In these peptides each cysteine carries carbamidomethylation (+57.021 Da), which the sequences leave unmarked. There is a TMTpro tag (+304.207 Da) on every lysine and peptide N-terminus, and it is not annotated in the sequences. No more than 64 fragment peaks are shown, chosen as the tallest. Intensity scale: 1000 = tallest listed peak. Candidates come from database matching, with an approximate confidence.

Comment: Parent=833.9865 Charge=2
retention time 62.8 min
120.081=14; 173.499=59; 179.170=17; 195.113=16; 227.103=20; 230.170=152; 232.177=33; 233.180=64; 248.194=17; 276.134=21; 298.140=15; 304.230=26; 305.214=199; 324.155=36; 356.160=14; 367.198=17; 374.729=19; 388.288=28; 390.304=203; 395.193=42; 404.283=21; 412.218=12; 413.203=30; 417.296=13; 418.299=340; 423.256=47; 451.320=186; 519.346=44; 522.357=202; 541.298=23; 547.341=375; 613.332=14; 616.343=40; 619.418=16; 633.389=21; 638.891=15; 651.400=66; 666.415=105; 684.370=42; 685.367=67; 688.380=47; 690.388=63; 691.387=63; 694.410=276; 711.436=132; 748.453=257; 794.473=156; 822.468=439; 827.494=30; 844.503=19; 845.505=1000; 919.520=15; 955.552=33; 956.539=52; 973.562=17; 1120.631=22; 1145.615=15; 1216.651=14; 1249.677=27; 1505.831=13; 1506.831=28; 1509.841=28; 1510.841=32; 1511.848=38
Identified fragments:
- y1 +K, 451.320
- y2 +A, 522.357
- y3 +E, 651.400
- y4 +P, 748.453
- y4^2+, 374.729
- y5 +P, 845.505
- y5^2+, 423.256
- y6 +Q, 973.562
- y7 +F, 1120.631
- y8 +E, 1249.677
- b1 +I, 418.299
- b2 +E, 547.341
- b3 +F, 694.410
- b4 +Q, 822.468
- b5 +P, 919.520
- b7 +PE, 1145.615
- b8 +A, 1216.651
- y3-H2O, 633.389
- y5-H2O, 827.494
- y6-H2O, 955.552
- y6-NH3, 956.539
- a1, 390.304
- a2, 519.346
- a3, 666.415
- a4, 794.473
- int PP, 195.113
- int PE, 227.103
- int FQ, 276.134
- int PEA, 298.140
- int PPE, 324.155
- int PPEA, 395.193
- imm. F, 120.081
- tag ion, 305.214
Suggested sequence: IEFQPPEAK, high
Theoretical neutral mass: 1665.9587 Da
Precursor error: -0.2 ppm
Share of listed intensity explained: 78%
Backbone bonds with an ion: 8 of 8
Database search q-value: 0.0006
Protein match: (E3-independent) E2 ubiquitin-conjugating enzyme (Ube2o, A0A8I6A0W6)
Position in protein: 944-952
Species: Rattus norvegicus
Residues the ladder does not order: none

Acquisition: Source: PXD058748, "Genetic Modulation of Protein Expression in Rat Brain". The sample comes from Rattus norvegicus. Recorded for this sample: material: whole brain. Digestion was done with trypsin. Peptides were fragmented with HCD and the spectra were recorded on Orbitrap Fusion.